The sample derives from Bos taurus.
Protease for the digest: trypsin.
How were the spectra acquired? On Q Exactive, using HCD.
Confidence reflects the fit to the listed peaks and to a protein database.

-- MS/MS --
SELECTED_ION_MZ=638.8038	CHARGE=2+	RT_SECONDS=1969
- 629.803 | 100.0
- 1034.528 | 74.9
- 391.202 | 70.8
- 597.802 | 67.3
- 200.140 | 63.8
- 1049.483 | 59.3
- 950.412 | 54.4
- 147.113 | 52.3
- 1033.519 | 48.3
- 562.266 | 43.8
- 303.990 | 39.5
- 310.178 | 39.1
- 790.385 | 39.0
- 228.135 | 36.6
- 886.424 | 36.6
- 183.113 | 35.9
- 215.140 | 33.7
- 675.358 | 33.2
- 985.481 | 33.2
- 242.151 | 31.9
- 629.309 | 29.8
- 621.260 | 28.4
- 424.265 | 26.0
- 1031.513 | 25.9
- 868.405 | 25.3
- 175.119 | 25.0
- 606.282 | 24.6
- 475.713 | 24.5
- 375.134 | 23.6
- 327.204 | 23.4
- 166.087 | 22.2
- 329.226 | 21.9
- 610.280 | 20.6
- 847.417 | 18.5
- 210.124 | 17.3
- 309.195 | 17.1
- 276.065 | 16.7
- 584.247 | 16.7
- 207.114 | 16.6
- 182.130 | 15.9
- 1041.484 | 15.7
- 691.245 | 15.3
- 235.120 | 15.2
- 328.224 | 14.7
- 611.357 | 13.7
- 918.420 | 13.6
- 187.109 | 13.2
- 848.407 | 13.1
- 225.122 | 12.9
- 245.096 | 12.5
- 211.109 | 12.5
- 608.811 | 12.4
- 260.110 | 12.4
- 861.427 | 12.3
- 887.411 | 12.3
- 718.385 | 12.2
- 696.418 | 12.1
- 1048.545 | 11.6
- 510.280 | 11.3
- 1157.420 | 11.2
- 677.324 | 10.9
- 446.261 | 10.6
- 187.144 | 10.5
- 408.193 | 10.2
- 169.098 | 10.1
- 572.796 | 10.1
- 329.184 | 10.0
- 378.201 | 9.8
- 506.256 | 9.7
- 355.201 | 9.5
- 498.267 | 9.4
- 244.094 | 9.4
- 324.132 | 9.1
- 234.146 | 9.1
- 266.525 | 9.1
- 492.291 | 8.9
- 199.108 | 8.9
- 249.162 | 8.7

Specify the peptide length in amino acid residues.
Residues: 11.

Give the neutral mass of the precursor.
From (m/z − 1.00728) × 2 we get 1275.593 Da.

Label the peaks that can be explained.
y1 147.113
y3 391.202
y5 562.266
y6 675.358
y7 790.385
y8 950.412
y8++ 475.713
y9 1049.483
b2 228.135
b3 327.204
b8 886.424
y5-CH4SO 498.267
y6-CH4SO 611.357
y9-CH4SO 985.481
b2-H2O 210.124
b2-NH3 211.109
b3-H2O 309.195
b3-NH3 310.178
b5-H2O 584.247
b8-H2O 868.405
a2 200.140
parent-H2O++ 629.803
internal-PM(ox) 245.096
internal-VC(cam) 260.110
internal-C(cam)D 276.065
internal-VC(cam)D 375.134

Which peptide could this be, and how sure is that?
QVVC(cam)DLGNPM(ox)K, probability 99%

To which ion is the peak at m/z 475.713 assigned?
The ion observed at m/z 475.713 is y8++. It represents the last 8 residues (CDLGNPMK), charge 2+.

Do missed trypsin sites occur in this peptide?
None present.